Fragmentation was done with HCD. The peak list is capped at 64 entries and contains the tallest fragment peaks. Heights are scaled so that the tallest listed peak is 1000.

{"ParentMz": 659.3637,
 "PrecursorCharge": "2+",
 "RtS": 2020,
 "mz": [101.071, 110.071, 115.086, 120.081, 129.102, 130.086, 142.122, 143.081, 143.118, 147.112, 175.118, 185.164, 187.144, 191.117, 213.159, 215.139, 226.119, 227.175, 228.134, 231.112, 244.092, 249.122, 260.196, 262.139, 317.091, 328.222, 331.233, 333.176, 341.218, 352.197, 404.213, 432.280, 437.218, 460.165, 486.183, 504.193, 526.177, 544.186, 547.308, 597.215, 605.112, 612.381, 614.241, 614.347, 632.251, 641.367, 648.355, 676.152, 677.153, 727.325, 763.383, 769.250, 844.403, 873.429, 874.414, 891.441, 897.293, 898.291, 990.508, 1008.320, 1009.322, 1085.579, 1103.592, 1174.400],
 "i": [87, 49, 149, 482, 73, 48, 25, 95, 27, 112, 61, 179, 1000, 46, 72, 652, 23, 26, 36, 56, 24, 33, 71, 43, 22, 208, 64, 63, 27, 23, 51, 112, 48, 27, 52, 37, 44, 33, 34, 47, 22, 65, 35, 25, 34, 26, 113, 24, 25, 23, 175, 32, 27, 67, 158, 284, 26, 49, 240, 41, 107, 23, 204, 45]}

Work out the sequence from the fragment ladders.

Charge 2+ and m/z 659.3637 put the neutral mass of the precursor at 1316.713 Da.

y series, read from the C-terminus, starting from water plus a proton (19.018):
y1 147.112: +128.094 = K
y2 260.196: +113.084 = L/I
y3 331.233: +71.037 = A
y4 432.280: +101.047 = T
y5 547.308: +115.028 = D
y6 648.355: +101.047 = T
y7 763.383: +115.028 = D
y8 891.441: +128.058 = Q
y9 990.508: +99.067 = V
y10 1103.592: +113.084 = L/I
Taking the last y ion from MH+ leaves 214.13 = perhaps L/I + T (order unknown)

The b ladder begins at 1.007 (a proton) and is read from the N-terminus:
b2 215.139: +214.132 = perhaps L/I + T (order unknown)
b3 328.222: +113.083 = L/I

From these steps alone: (214.132 Da)LVQDTDTALK. Leu and Ile weigh the same, so both are written L.

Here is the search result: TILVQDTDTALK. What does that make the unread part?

214.132 = TI (calculated 214.132)
The peptide's calculated mass is 1316.719 Da.

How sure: firm
Fragment annotation:
mz,ion
147.112,y1
260.196,y2
331.233,y3
432.280,y4
547.308,y5
648.355,y6
763.383,y7
891.441,y8
990.508,y9
1103.592,y10
215.139,b2
328.222,b3
129.102,y1-H2O
130.086,y1-NH3
873.429,y8-H2O
874.414,y8-NH3
437.218,y8-H2O++
1085.579,y10-H2O
187.144,a2
185.164,int. LV-CO
213.159,int. LV
227.175,int. IL
228.134,int. VQ
244.092,int. QD
341.218,int. LVQ
460.165,int. QDTD
101.071,Imm-Q